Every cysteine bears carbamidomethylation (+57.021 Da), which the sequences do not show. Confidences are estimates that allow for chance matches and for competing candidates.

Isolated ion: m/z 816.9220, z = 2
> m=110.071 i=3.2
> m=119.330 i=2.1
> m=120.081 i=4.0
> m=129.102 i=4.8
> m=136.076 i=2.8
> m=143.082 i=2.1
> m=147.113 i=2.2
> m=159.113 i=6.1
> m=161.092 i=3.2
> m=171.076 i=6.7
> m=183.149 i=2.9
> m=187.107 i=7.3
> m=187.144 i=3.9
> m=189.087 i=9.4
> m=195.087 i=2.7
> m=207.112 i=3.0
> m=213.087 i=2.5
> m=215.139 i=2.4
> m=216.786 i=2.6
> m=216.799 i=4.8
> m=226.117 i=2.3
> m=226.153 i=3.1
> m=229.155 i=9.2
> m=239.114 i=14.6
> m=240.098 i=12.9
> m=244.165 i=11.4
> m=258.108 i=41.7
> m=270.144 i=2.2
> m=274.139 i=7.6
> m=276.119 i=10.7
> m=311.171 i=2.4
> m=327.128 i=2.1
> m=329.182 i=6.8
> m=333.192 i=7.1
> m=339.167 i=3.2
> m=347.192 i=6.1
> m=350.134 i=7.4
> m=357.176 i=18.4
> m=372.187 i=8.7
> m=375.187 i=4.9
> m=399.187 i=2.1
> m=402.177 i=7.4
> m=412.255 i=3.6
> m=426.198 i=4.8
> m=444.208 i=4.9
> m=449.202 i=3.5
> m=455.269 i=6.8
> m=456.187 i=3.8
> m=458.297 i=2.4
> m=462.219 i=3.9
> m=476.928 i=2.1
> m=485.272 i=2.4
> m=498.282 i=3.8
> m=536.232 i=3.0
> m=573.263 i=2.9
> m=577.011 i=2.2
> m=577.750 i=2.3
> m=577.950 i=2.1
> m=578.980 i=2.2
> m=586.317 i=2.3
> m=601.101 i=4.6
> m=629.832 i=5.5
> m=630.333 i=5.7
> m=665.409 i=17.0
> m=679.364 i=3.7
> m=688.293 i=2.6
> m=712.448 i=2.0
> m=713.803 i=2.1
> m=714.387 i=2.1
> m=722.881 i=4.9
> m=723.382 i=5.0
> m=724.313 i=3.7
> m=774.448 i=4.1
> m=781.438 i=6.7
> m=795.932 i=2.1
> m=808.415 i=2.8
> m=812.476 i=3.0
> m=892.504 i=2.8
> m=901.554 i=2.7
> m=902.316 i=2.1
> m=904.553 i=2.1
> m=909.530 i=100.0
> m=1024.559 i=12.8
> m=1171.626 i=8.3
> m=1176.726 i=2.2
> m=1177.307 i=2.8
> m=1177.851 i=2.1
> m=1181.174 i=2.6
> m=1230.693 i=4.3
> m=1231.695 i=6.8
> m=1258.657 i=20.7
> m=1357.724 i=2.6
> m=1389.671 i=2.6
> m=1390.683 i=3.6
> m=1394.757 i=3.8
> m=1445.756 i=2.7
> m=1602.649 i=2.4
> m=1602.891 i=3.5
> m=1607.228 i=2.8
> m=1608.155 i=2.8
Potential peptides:
#1 STSVSFDPFPRPAPK (0.99)
Mods: none
Precursor mass error: -0.8 ppm
Intensity explained: 64%
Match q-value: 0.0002
From protein: Uncharacterized protein CLU1/cluA/TIF31 involved in mitochondrial morphology/distribution, also found associated with eIF-3 (A0A0F7SHE6)
Protein positions: 352-366
Taxon: Phaffia rhodozyma
Ions assigned:
- 120.081: immonium F
- 129.102: y(1)-18
- 147.113: y(1)
- 159.113: internal-SV-28
- 161.092: a(2)
- 171.076: b(2)-18
- 187.107: internal-SV
- 189.087: b(2)
- 213.087: internal-DP
- 226.153: y(2)-18
- 244.165: y(2)
- 258.108: b(3)-18
- 274.139: internal-SVS
- 276.119: b(3)
- 347.192: a(4)
- 350.134: internal-SFD
- 357.176: b(4)-18
- 375.187: b(4)
- 412.255: y(4)
- 444.208: b(5)-18
- 449.202: internal-VSFD
- 455.269: y(8)^2
- 462.219: b(5)
- 498.282: internal-PFPR
- 586.317: y(10)^2
- 629.832: y(11)^2
- 630.333: y(11)^2+i
- 665.409: y(6)
- 679.364: y(12)^2
- 722.881: y(13)^2
- 723.382: y(13)^2+i
- 724.313: b(7)
- 808.415: prec-17^2
- 812.476: y(7)
- 892.504: y(8)-17
- 909.530: y(8)
- 1024.559: y(9)
- 1171.626: y(10)
- 1258.657: y(11)
- 1357.724: y(12)
- 1389.671: b(13)
- 1390.683: b(13)+i

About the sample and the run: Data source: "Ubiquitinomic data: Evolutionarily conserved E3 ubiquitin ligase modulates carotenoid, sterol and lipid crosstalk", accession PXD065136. This sample is of Phaffia rhodozyma origin. Conditions of this sample: strain: CBS 6938; material: cells; time: 12 h culture; extract: K-ε-GG ubiquitin remnant peptide enrichment. For digestion, trypsin was used. Acquisition details: instrument Q Exactive HF-X, fragmentation HCD.